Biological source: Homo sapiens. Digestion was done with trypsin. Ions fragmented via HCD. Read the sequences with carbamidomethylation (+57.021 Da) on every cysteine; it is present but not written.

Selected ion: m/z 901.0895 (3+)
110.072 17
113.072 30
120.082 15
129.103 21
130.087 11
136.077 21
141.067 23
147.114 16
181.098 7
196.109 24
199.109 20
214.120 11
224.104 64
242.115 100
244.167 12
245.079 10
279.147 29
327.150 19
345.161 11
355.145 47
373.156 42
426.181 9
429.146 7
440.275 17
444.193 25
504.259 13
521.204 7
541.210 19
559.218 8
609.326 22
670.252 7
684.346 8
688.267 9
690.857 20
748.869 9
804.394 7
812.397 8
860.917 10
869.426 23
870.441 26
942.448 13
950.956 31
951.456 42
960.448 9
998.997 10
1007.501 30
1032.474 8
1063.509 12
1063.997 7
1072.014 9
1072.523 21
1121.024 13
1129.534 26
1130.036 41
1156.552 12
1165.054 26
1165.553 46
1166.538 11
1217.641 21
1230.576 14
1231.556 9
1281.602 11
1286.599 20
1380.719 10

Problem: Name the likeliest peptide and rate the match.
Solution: [+43.0058]-PTMADELYNQDYPIHSVEDRHK [very high]

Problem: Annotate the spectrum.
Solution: 110.072 immonium H, 113.072 a1, 129.103 y1-H2O, 130.087 y1-NH3, 136.077 immonium Y, 141.067 b1, 147.114 y1, 214.120 a2, 224.104 b2-H2O, 242.115 b2, 245.079 DE internal, 345.161 a3, 355.145 b3-H2O, 373.156 b3, 426.181 b4-H2O, 440.275 y3, 444.193 b4, 504.259 y8++, 521.204 YNQD internal, 541.210 b5-H2O, 559.218 b5, 609.326 y10++, 670.252 b6-H2O, 684.346 y5, 688.267 b6, 690.857 y11++, 812.397 y13++, 860.917 y14-NH3++, 869.426 y14++, 870.441 y7, 942.448 y15-NH3++, 950.956 y15++, 951.456 y15++ 13C, 998.997 y16-NH3++, 1007.501 y8, 1063.509 y17-NH3++, 1072.014 y17++, 1072.523 y17++ 13C, 1121.024 y18-NH3++, 1129.534 y18++, 1130.036 y18++ 13C, 1156.552 y19-NH3++, 1165.054 y19++, 1165.553 y19++ 13C, 1217.641 y10, 1230.576 y20++, 1380.719 y11

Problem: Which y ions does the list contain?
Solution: y1, y3, y5, y7, y8, y10, y11, y13, y14, y15, y17, y18, y19 and y20.

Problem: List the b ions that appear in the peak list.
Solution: b1, b2, b3, b4, b5 and b6.

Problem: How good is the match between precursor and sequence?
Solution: Using the theoretical m/z of 901.0819, one obtains an error of +8.4 ppm.

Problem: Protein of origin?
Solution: Glycine amidinotransferase, mitochondrial (GATM, P50440), residues 216 to 237.